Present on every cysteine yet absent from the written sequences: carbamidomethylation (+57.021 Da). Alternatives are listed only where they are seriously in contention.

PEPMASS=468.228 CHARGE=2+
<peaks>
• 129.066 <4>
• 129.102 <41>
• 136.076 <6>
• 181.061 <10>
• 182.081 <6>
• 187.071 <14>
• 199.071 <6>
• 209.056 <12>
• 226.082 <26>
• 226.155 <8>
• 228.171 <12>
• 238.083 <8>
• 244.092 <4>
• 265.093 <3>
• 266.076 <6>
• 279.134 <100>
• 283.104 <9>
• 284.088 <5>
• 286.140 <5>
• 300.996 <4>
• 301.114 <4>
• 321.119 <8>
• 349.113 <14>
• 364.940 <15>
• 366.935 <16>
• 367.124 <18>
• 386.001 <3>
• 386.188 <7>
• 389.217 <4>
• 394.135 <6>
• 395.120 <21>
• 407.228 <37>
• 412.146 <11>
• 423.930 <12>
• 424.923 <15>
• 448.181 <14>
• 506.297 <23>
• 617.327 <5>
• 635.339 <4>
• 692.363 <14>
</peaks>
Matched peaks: 136.076 -> imm. Y, 182.081 -> y1, 187.071 -> int GE, 226.082 -> b2-H2O, 226.155 -> int KP, 228.171 -> int VK, 244.092 -> b2, 279.134 -> y2, 283.104 -> b3-H2O, 284.088 -> b3-NH3, 286.140 -> int GEV, 301.114 -> b3, 389.217 -> y3-H2O, 407.228 -> y3, 412.146 -> b4-H2O, 506.297 -> y4, 617.327 -> y5-H2O, 635.339 -> y5, 692.363 -> y6
Rank 1: ENGEVKPY (0.99)
Calculated monoisotopic mass: 934.4396 Da; Cleavages seen: 6 of 7; From protein: COMM domain-containing protein 8 (COMMD8, Q9NX08); Location: 149-156; Species: Homo sapiens; Neutral mass: 934.441 Da

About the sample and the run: The sample is from Homo sapiens. Fragmentation type: HCD.